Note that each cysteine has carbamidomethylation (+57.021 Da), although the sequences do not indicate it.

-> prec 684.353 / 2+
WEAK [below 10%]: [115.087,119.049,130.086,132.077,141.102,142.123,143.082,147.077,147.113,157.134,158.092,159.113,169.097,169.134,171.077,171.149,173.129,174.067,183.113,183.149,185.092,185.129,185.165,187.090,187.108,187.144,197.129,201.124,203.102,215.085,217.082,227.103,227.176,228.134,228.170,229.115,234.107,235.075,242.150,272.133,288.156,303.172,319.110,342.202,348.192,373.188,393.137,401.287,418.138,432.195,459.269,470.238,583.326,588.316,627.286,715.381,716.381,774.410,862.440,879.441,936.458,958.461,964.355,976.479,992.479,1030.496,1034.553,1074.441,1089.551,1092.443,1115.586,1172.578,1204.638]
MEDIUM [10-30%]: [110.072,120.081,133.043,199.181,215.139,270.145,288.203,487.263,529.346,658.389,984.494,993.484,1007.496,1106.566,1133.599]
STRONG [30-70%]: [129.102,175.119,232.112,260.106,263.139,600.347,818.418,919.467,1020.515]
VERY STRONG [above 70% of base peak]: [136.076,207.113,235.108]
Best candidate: YALTTCEQIIR
Chance of being right: 99%
Mods: only the fixed ones
Chemical formula: C59H98N16O19S
Intensity explained: 50%
Bonds covered: 10 of 10
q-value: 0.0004
Peak annotations: 133.043 -> imm(C(cam)), 136.076 -> imm(Y), 157.134 -> AL-CO internal, 158.092 -> y1-NH3, 175.119 -> y1, 185.092 -> TT-H2O internal, 185.129 -> AL internal, 187.144 -> LT-CO internal, 197.129 -> LT-H2O internal, 199.181 -> II-CO internal, 203.102 -> TT internal, 207.113 -> a2, 215.139 -> LT internal, 227.176 -> II internal, 235.108 -> b2, 242.150 -> QI internal, 288.203 -> y2, 348.192 -> b3, 401.287 -> y3, 418.138 -> CEQ internal, 529.346 -> y4, 658.389 -> y5, 818.418 -> y6, 919.467 -> y7, 1020.515 -> y8, 1115.586 -> y9-H2O, 1133.599 -> y9, 1204.638 -> y10

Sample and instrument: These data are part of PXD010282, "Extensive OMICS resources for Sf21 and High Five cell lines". Species in the dataset: Spodoptera frugiperda and Trichoplusia ni. The proteins were cleaved with trypsin. Peaks come from MaxQuant's processed lists, in which most multiply charged fragments are given as 1+.